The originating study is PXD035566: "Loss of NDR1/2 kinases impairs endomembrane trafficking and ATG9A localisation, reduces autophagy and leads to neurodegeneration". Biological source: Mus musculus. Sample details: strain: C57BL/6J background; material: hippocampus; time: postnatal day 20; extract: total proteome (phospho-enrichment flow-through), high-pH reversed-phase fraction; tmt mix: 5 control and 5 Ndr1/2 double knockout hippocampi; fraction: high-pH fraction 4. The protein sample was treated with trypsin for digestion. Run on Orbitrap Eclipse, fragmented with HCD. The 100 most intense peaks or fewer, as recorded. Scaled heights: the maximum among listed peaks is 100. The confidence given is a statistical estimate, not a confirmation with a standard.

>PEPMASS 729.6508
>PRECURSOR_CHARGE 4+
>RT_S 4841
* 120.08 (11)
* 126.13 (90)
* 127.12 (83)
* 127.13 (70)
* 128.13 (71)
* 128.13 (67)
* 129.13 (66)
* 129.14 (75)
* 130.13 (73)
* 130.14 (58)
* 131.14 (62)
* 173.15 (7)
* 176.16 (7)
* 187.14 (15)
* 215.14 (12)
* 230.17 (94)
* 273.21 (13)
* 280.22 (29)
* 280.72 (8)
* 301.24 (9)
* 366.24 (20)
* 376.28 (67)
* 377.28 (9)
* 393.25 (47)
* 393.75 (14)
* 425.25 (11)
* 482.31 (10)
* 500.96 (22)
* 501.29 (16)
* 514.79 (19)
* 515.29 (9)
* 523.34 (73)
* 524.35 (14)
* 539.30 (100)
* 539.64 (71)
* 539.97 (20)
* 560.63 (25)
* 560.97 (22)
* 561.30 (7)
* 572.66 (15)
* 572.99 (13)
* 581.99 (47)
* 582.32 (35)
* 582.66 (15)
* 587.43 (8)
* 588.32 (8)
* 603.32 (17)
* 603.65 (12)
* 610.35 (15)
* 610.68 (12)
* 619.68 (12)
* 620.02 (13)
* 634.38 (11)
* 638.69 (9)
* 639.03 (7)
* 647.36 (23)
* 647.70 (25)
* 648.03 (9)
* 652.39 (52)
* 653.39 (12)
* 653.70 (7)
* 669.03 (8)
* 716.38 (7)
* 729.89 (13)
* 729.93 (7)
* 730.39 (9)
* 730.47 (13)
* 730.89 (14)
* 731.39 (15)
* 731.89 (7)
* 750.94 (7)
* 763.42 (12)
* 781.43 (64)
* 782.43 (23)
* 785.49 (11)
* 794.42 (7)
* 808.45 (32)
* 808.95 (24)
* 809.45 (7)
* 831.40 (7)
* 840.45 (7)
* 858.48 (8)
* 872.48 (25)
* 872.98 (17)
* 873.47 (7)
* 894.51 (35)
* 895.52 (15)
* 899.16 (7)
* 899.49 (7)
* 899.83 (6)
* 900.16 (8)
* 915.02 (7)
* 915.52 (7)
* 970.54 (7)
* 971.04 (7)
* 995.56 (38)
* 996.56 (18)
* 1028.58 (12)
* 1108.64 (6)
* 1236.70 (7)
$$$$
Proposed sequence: [+229.1629]-K[+229.1629]M[+15.9949]DQDK[+229.1629]DDQITLEEFK[+229.1629], 99%
Modifications: a TMT 6/10/11-plex tag on the N-terminus, a TMT 6/10/11-plex tag on K1, oxidation on M2, a TMT 6/10/11-plex tag on K6 and a TMT 6/10/11-plex tag on K16
Elemental formula: C116[13C]16H215N25[15N]4O41S
Matched intensity: 59%
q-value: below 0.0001
From protein: Hippocalcin-like protein 4 (Hpcal4, Q8BGZ1)
Organism: Mus musculus
Peaks accounted for:
mz,ion
120.08,imm F
126.13,reporter ion
127.12,reporter ion
127.13,reporter ion
128.13,reporter ion
128.13,reporter ion
129.13,reporter ion
129.14,reporter ion
130.13,reporter ion
130.14,reporter ion
131.14,reporter ion
230.17,tag ion
376.28,y1
377.28,y1 13C
425.25,b3²⁺
523.34,y2
524.35,y2 13C
560.63,b8³⁺
560.97,b8³⁺ 13C
561.30,b8³⁺ 13C2
587.43,b1
588.32,internal-DK[+229.1629]D
603.32,b9³⁺
603.65,b9³⁺ 13C
634.38,y3-H2O
652.39,y3
653.39,y3 13C
716.38,internal-DQDK[+229.1629]
763.42,y4-H2O
781.43,y4
782.43,y4 13C
785.49,b3-CH4SO
840.45,b8²⁺
894.51,y5
895.52,y5 13C
995.56,y6
996.56,y6 13C
1028.58,b5-CH4SO
1108.64,y7
1236.70,y8